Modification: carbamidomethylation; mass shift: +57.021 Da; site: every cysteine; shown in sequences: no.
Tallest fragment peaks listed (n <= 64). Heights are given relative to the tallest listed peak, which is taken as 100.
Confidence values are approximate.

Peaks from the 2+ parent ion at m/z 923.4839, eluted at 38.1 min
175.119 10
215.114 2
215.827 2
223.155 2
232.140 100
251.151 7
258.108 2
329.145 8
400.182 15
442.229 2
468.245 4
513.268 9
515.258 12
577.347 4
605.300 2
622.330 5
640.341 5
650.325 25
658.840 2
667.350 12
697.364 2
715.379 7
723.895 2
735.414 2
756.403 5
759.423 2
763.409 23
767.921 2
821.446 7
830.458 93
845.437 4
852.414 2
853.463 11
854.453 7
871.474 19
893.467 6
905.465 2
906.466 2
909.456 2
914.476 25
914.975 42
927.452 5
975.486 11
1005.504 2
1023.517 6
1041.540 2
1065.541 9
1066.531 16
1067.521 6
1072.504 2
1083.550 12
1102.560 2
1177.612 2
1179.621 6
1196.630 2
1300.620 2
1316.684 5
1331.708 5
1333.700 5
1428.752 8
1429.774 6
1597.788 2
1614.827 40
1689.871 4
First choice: ADAAAIHLPDSLRPADGR, almost certain, 99%
Formula: C78H128N26O26
Share of listed intensity explained: 88%
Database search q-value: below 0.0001
Protein: Phosphoserine aminotransferase (serC, Q0RUF0)
Location: 2-19
Organism: Frankia alni
Measured neutral mass: 1844.953 Da
Residues whose order the peaks leave open: A1-D2, P9-D10, S11-R13, A15-D16
Identified fragments: y1+ (175.12); y2-NH3+ (215.11); IH-CO internal (223.16); y2+ (232.14); IH internal (251.15); b3+ (258.11); b4+ (329.15); b5+ (400.18); b6+ (513.27); y5+ (515.26); a7+ (622.33); b7+ (650.33); y12-NH3++ (658.84); y12++ (667.35); y13-NH3++ (715.38); y13++ (723.90); a8+ (735.41); y14++ (759.42); b8+ (763.41); y16-H2O++ (821.45); y16++ (830.46); y8-H2O+ (853.46); y8-NH3+ (854.45); y8+ (871.47); parent-H2O++ (914.48); parent-NH3++ (914.98); b10+ (975.49); y10-H2O+ (1065.54); y10-NH3+ (1066.53); y10+ (1083.55); y11-NH3+ (1179.62); y11+ (1196.63); y12-NH3+ (1316.68); b13+ (1331.71); y12+ (1333.70); b14+ (1428.75); y13-NH3+ (1429.77); b16-NH3+ (1597.79); b16+ (1614.83)

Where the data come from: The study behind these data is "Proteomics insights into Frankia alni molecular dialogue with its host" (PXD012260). Taxon: Frankia alni ACN14a. Sample details: strain: ACN14a. Protease: trypsin. Measured on Q Exactive.